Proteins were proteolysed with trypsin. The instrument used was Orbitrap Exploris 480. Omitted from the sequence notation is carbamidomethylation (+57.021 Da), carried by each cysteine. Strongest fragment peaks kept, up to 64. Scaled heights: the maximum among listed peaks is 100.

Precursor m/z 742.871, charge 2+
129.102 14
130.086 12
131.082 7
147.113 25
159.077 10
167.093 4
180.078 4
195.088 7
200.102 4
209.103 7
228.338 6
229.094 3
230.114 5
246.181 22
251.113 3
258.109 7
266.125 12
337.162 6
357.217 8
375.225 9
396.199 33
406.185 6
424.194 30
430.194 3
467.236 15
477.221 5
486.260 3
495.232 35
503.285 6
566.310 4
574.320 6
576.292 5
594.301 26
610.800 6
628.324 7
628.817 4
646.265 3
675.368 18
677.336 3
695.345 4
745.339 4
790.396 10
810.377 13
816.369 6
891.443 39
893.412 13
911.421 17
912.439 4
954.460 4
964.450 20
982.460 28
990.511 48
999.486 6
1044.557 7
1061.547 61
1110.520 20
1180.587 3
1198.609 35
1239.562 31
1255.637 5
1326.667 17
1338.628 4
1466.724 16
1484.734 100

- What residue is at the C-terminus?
  Lysine, i.e. K.

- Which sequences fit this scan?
  - SAAGHAVTDTAQEVK (near certain, 99%)

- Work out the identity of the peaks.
  147.113 (y1) | 246.181 (y2) | 375.225 (y3) | 503.285 (y4) | 574.320 (y5) | 675.368 (y6) | 790.396 (y7) | 891.443 (y8) | 990.511 (y9) | 1061.547 (y10) | 1198.609 (y11) | 1255.637 (y12) | 628.324 (y12 2+) | 1326.667 (y13) | 159.077 (b2) | 230.114 (b3) | 424.194 (b5) | 495.232 (b6) | 594.301 (b7) | 695.345 (b8) | 810.377 (b9) | 911.421 (b10) | 982.460 (b11) | 1110.520 (b12) | 1239.562 (b13) | 1338.628 (b14) | 129.102 (y1-H2O) | 130.086 (y1-NH3) | 357.217 (y3-H2O) | 486.260 (y4-NH3) | 1180.587 (y11-H2O) | 406.185 (b5-H2O) | 477.221 (b6-H2O) | 576.292 (b7-H2O) | 677.336 (b8-H2O) | 893.412 (b10-H2O) | 964.450 (b11-H2O) | 131.082 (a2) | 396.199 (a5) | 467.236 (a6) | 566.310 (a7) | 954.460 (a11) | 1484.734 (p) | 167.093 (internal GH-CO) | 195.088 (internal GH) | 200.102 (internal AQ) | 209.103 (internal HA) | 258.109 (internal QE) | 266.125 (internal AGH) | 337.162 (internal AAGH) | 430.194 (internal TAQE)

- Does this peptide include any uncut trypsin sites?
  Missed cleavages: none.